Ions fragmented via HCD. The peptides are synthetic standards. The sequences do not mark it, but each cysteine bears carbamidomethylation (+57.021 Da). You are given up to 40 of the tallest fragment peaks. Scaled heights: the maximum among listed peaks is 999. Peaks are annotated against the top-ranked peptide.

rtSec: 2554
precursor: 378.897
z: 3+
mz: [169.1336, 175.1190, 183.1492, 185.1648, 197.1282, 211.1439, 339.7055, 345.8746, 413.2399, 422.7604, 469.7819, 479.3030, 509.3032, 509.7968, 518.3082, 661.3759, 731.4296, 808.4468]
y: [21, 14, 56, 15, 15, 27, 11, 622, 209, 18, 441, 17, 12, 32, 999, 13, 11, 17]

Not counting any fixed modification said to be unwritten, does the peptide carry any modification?
Modifications to report: none.

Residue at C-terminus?
R = arginine.

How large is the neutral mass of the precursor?
1133.669 Da, calculated as (m/z − 1.00728) × 3.

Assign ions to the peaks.
518.3082 y8^2, 345.8746 y8^3, 469.7819 y7^2, 413.2399 y6^2, 183.1492 int. PL-28, 509.7968 y8-17^2, 211.1439 int. PL, 169.1336 a2, 808.4468 y6-17, 197.1282 b2, 175.1190 y1, 661.3759 y5-17, 509.3032 y8-18^2, 339.7055 y5^2

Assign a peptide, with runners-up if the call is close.
VPLFSLRFR
Certainty: 99%